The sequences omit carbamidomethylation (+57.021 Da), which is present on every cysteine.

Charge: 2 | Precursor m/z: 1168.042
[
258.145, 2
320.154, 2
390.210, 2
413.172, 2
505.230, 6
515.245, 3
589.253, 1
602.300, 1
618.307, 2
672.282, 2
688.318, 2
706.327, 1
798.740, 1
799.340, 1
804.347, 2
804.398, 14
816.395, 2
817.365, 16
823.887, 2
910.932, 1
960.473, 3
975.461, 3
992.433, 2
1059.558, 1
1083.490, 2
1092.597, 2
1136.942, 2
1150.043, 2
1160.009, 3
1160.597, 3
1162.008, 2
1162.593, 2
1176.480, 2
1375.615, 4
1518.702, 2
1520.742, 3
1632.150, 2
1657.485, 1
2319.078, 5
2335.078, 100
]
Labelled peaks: 258.145 -> b3, 390.210 -> y4, 505.230 -> y5, 515.245 -> b5, 672.282 -> b7-NH3, 804.398 -> y7, 817.365 -> b8, 823.887 -> y15++, 910.932 -> y17++, 960.473 -> y9, 1059.558 -> y10, 1160.597 -> y11, 1375.615 -> b13, 2335.078 -> prec
Peptide call: VASEQSSQPTCTVGVWIDAGSR
Match confidence: 0.90
Modified residues: only the fixed ones | Monoisotopic mass: 2334.0910 Da | Bonds covered: 10 of 21 | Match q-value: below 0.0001 | Protein match: Cytochrome b-c1 complex subunit 1, mitochondrial (UQCRC1, P31800) | Location: 59-80 | Neutral mass: 2334.069 Da

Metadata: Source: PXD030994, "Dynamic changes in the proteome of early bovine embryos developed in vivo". Organism of origin: Bos taurus. Sample details: strain: Holstein (donor dams); material: pooled embryos; setting: developed in vivo; time: 8-12 cell stage. Peptides were generated by digestion with trypsin. Mass spectrometer: timsTOF Pro.